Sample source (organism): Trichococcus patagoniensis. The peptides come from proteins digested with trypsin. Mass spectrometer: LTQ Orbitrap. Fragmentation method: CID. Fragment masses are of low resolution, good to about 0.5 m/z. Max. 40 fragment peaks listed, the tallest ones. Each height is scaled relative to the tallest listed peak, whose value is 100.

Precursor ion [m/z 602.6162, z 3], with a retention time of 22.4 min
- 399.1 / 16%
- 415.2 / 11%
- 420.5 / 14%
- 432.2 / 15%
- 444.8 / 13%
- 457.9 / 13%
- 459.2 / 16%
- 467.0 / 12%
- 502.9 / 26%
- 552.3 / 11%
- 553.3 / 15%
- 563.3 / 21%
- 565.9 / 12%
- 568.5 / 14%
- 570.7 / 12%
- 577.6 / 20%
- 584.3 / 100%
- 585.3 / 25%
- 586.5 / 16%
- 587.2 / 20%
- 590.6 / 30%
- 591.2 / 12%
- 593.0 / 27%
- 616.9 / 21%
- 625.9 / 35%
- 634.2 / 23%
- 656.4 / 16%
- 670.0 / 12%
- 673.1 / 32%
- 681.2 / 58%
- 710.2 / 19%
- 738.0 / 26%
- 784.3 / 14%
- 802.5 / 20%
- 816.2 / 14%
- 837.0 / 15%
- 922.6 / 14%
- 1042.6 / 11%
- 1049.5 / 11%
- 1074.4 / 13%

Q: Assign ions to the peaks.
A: y3 +EQR 432.2; y4 +M 563.3; y5 +A 634.2; y10++ 616.9; y11++ +E 681.2; y12++ +I 738.0; y13++ +E 802.5; b10++ 587.2; b14++ 816.2

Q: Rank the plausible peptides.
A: SDEIEKINDQAMEQR 0.99

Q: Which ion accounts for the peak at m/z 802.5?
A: For m/z 802.5, the assignment is y13++: the last 13 residues (EIEKINDQAMEQR), charge 2+.

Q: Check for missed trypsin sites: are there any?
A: Missed cleavage count: 1; located after K6.

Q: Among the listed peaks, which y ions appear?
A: y3, y4, y5, y10, y11, y12 and y13.

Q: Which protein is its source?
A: DNA gyrase subunit A (gyrA, A0A2T5IIJ2), residues 2 to 16.